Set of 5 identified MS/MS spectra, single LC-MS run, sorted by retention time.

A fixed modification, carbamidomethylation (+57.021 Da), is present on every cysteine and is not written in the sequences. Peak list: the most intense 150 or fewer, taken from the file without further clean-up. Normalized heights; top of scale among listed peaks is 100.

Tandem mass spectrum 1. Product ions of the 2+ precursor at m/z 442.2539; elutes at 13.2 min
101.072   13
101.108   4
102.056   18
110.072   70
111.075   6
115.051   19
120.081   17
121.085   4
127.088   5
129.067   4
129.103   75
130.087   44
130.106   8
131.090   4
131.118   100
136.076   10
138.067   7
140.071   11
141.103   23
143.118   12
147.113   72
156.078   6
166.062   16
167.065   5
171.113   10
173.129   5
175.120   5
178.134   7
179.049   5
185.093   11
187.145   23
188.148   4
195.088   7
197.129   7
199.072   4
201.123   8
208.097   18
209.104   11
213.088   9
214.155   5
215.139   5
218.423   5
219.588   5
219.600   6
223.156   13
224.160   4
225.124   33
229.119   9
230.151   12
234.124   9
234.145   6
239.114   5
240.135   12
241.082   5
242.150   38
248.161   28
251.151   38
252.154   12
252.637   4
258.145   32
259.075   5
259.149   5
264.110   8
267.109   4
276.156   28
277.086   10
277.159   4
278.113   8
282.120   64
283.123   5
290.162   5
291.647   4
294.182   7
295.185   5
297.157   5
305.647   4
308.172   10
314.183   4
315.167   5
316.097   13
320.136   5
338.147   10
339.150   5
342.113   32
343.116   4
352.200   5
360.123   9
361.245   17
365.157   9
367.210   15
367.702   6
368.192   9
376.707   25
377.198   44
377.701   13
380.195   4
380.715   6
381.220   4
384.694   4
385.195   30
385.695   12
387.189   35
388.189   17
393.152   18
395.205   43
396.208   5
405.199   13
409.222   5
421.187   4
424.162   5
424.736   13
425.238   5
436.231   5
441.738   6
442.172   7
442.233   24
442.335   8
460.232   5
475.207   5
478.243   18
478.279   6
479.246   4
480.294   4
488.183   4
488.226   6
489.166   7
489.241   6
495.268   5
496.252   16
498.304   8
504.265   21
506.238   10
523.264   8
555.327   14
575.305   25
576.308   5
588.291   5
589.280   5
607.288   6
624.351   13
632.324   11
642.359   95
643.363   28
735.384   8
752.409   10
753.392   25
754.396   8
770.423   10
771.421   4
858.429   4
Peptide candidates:
* LQSGHLTK: 0.99
Assignments:
101.072,imm. Q
101.108,imm. K
110.072,imm. H
111.075,imm. H M+1
129.103,y1-H2O
130.087,y1-NH3
130.106,y1-H2O M+1
131.090,y1-NH3 M+1
147.113,y1
214.155,a2
225.124,b2-NH3
230.151,y2-H2O
242.150,b2
248.161,y2
264.110,internal SGH-H2O
282.120,internal SGH
283.123,internal SGH M+1
308.172,internal GHL
352.200,internal HLT
361.245,y3
368.192,b4-H2O
376.707,y7-H2O^2
377.198,y7-NH3^2
377.701,y7-NH3^2 M+1
395.205,internal SGHL
396.208,internal SGHL M+1
409.222,internal GHLT
480.294,y4-H2O
495.268,a5
498.304,y4
506.238,b5-NH3
523.264,b5
555.327,y5
624.351,y6-H2O
642.359,y6
643.363,y6 M+1
752.409,y7-H2O
753.392,y7-NH3
754.396,y7-NH3 M+1
770.423,y7
771.421,y7 M+1

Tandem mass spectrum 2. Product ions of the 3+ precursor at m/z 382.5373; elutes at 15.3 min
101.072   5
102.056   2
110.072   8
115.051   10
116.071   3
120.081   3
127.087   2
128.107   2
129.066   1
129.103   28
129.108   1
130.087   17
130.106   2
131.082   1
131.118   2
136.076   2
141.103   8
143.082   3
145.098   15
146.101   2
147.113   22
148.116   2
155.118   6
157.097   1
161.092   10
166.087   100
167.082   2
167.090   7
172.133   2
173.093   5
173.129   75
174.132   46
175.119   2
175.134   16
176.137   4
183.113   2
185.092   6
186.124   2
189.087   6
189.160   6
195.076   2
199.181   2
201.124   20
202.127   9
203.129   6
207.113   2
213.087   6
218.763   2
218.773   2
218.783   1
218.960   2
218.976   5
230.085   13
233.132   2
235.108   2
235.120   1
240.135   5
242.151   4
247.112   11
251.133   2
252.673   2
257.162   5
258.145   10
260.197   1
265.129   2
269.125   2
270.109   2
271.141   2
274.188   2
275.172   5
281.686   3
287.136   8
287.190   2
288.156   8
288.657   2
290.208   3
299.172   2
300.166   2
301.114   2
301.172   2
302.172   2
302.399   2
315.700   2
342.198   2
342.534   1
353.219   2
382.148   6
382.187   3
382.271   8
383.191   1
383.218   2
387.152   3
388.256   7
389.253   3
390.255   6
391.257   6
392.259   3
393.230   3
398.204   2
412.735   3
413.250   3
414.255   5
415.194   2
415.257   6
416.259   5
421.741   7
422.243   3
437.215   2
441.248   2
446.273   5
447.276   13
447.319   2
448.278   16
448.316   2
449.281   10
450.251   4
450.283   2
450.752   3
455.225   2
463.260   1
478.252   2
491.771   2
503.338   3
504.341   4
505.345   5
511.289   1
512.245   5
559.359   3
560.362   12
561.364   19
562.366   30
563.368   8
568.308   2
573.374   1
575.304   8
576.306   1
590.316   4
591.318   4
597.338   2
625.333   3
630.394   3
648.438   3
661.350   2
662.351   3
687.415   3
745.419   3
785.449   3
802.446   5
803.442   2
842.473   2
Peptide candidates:
* VM[+15.9949]PDGK[+114.0429]IQK: 0.90
Assignments:
101.072,imm. Q
129.103,y1-H2O
130.087,y1-NH3
130.106,y1-H2O M+1
147.113,y1
148.116,y1 M+1
183.113,b2-CH4SO
247.112,b2
257.162,y2-H2O
258.145,y2-NH3
275.172,y2
315.700,y4^2
388.256,y3
441.248,y7-H2O^2
450.251,y7^2
450.752,y7^2 M+1
630.394,y4
687.415,y5
802.446,y6
803.442,y6 M+1

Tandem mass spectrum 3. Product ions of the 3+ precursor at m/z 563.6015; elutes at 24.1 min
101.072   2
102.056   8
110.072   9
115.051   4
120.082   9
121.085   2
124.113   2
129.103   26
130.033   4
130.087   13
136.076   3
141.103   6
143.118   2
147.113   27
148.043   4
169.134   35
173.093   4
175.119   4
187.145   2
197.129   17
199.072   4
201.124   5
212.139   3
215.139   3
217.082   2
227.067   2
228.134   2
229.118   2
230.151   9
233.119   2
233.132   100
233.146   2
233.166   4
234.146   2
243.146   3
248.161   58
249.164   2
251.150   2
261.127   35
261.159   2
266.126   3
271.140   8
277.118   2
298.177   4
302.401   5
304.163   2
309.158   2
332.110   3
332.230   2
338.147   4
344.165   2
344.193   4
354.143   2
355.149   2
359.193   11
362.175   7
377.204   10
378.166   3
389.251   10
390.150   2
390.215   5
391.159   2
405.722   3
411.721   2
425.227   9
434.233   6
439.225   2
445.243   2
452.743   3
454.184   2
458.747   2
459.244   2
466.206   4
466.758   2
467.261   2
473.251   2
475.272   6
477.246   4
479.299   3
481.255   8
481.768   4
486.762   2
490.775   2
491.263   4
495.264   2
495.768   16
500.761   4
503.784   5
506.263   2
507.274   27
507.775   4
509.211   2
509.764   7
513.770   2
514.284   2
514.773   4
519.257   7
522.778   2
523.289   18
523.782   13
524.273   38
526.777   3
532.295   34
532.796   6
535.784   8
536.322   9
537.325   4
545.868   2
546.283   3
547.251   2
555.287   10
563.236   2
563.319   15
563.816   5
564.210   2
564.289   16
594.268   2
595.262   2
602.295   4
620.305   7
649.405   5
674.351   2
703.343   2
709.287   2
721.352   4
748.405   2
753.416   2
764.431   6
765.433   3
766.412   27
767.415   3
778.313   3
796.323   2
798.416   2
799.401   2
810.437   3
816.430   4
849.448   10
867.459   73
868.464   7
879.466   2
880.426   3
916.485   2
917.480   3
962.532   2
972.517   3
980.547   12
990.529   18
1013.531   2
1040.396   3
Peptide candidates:
* AEHQQDSEDLFK[+114.0429]K: 0.90
Assignments:
101.072,imm. Q
102.056,imm. E
110.072,imm. H
120.082,imm. F
121.085,imm. F M+1
129.103,y1-H2O
130.087,y1-NH3
147.113,y1
173.093,a2
338.147,b3
389.251,y2
390.150,b7-NH3^2
454.184,b8-H2O^2
466.206,b4
536.322,y3
537.325,y3 M+1
594.268,b5
649.405,y4
709.287,b6
764.431,y5
765.433,y5 M+1
778.313,b7-H2O
796.323,b7
1040.396,b9

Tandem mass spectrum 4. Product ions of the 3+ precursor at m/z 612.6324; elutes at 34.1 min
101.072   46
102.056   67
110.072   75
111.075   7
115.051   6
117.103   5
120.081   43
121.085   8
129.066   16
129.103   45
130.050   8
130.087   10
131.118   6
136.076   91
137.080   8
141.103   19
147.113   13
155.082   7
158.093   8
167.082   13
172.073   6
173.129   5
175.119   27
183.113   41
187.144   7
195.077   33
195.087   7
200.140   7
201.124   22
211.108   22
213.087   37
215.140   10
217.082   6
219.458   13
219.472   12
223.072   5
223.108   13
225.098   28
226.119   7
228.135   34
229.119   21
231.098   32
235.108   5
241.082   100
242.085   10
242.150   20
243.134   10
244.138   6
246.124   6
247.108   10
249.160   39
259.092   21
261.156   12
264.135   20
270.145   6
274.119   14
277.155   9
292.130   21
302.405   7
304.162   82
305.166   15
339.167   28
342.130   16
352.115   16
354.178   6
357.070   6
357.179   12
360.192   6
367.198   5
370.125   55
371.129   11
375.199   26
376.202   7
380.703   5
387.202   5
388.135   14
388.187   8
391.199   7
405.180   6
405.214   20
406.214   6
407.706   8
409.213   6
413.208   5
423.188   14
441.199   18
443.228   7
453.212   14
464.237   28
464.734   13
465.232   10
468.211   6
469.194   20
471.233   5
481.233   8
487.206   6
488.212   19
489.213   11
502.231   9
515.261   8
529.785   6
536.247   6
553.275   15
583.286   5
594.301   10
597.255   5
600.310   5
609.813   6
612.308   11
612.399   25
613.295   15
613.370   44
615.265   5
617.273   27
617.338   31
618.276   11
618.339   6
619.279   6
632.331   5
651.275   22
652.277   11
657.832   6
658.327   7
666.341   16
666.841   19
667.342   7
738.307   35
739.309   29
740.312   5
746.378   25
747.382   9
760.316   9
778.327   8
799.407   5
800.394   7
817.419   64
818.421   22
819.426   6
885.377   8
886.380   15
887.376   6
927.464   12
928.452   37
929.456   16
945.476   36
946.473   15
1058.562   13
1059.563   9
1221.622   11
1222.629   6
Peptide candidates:
* EEEVQYIQAEK[+114.0429]NNK: 0.99
Assignments:
101.072,imm. Q
102.056,a1
129.103,y1-H2O
130.087,y1-NH3
136.076,imm. Y
137.080,imm. Y M+1
147.113,y1
231.098,a2
241.082,b2-H2O
242.085,b2-H2O M+1
259.092,b2
261.156,y2
339.167,internal EVQ-H2O
357.179,internal EVQ
370.125,b3-H2O
371.129,b3-H2O M+1
375.199,y3
376.202,y3 M+1
388.135,b3
391.199,internal VQY
405.214,internal QYI
406.214,internal QYI M+1
409.213,y6^2
443.228,internal AEK[+114.0429]
464.237,y7-H2O^2
464.734,y7-H2O^2 M+1
465.232,y7-H2O^2 M+2
469.194,b4-H2O
471.233,internal K[+114.0429]NN
487.206,b4
529.785,y8^2
597.255,b5-H2O
600.310,y4-NH3
615.265,b5
617.338,y4
618.339,y4 M+1
666.341,y10-H2O^2
666.841,y10-H2O^2 M+1
667.342,y10-H2O^2 M+2
746.378,y5
747.382,y5 M+1
760.316,b6-H2O
778.327,b6
799.407,y6-H2O
800.394,y6-NH3
817.419,y6
818.421,y6 M+1
819.426,y6 M+2
927.464,y7-H2O
928.452,y7-NH3
929.456,y7-NH3 M+1
945.476,y7
946.473,y7 M+1
1058.562,y8
1059.563,y8 M+1
1221.622,y9
1222.629,y9 M+1

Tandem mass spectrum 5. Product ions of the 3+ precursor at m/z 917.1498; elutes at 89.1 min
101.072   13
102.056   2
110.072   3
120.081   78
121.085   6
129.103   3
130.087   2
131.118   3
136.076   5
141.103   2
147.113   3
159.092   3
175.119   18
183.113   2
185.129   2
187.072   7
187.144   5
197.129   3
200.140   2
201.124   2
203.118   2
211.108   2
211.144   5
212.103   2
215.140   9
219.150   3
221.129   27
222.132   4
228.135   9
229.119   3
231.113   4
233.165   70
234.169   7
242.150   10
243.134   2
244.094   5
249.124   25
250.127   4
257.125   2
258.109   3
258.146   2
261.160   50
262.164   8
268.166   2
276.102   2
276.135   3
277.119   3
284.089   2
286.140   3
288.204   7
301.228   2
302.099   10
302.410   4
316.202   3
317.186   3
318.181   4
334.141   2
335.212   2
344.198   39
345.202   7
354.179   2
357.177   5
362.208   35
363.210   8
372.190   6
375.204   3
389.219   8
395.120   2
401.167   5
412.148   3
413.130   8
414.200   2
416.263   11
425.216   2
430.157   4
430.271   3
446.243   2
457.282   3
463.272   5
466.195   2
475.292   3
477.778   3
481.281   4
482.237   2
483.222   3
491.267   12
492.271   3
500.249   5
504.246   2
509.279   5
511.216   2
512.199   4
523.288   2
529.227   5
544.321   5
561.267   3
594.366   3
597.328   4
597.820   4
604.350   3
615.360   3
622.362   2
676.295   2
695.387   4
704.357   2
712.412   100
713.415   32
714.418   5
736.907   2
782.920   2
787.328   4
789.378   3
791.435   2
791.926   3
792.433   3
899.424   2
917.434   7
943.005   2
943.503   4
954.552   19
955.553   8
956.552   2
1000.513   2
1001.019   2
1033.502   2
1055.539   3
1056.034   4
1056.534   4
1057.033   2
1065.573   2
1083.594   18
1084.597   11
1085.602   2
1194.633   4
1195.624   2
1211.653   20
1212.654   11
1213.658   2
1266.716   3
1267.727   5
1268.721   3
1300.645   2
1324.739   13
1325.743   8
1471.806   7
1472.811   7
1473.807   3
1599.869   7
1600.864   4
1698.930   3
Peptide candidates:
* FLTFLQDGEVQFLQEK[+114.0429]PAQQLR: 0.99
Assignments:
101.072,imm. Q
102.056,imm. E
120.081,imm. F
121.085,imm. F M+1
175.119,y1
187.072,internal GE
187.144,internal LT-CO
197.129,internal LT-H2O
200.140,internal VQ-CO
201.124,internal EV-CO
211.108,internal EV-H2O
215.140,internal LT
221.129,internal TF-CO
222.132,internal TF-CO M+1
228.135,internal VQ
229.119,internal EV
231.113,internal TF-H2O
233.165,a2
234.169,a2 M+1
242.150,internal LQ
244.094,internal QD
249.124,internal TF
250.127,internal TF M+1
257.125,internal QQ
258.109,internal QE
261.160,b2
262.164,b2 M+1
276.135,internal QF
284.089,internal DGE-H2O
286.140,internal GEV
288.204,y2
302.099,internal DGE
344.198,b3-H2O
345.202,b3-H2O M+1
354.179,internal EK[+114.0429]-H2O
357.177,internal LQD
362.208,b3
363.210,b3 M+1
372.190,internal EK[+114.0429]
375.204,internal VQF
389.219,internal FLQ
401.167,internal DGEV
414.200,internal LQDG
416.263,y3
425.216,internal PAQQ
430.157,internal QDGE
475.292,internal LTFL
477.778,y7^2
481.281,a4
482.237,internal QEK[+114.0429]-H2O
491.267,b4-H2O
492.271,b4-H2O M+1
500.249,internal QEK[+114.0429]
504.246,internal FLQD
509.279,b4
544.321,y4
594.366,a5
597.328,y9-H2O^2
597.820,y9-NH3^2
604.350,b5-H2O
615.360,y5
622.362,b5
695.387,y6-NH3
712.412,y6
713.415,y6 M+1
714.418,y6 M+2
791.435,y12-H2O^2
791.926,y12-NH3^2
792.433,y12-NH3^2 M+1
943.005,y15^2
943.503,y15^2 M+1
954.552,y7
955.553,y7 M+1
956.552,y7 M+2
1000.513,y16^2
1001.019,y16^2 M+1
1033.502,b9-H2O
1055.539,y17-H2O^2
1056.034,y17-NH3^2
1056.534,y17-NH3^2 M+1
1057.033,y17-NH3^2 M+2
1083.594,y8
1084.597,y8 M+1
1085.602,y8 M+2
1194.633,y19^2
1211.653,y9
1212.654,y9 M+1
1213.658,y9 M+2
1324.739,y10
1325.743,y10 M+1
1471.806,y11
1472.811,y11 M+1
1473.807,y11 M+2
1599.869,y12
1600.864,y12 M+1
1698.930,y13

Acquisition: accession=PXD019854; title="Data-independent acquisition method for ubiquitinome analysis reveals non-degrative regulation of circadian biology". This sample is of Homo sapiens origin. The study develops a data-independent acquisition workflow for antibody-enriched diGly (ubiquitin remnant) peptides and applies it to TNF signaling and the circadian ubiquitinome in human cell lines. Sample conditions: strain: U2OS; material: cells; treatment: MG132 (proteasome inhibitor); dose: 10 µM; time: 4 h; medium: DMEM with 10% fetal bovine serum; extract: diGly (K-ε-GG) antibody enrichment; fraction: pool P2. The peptides come from proteins digested with trypsin. Acquired on Q Exactive with HCD.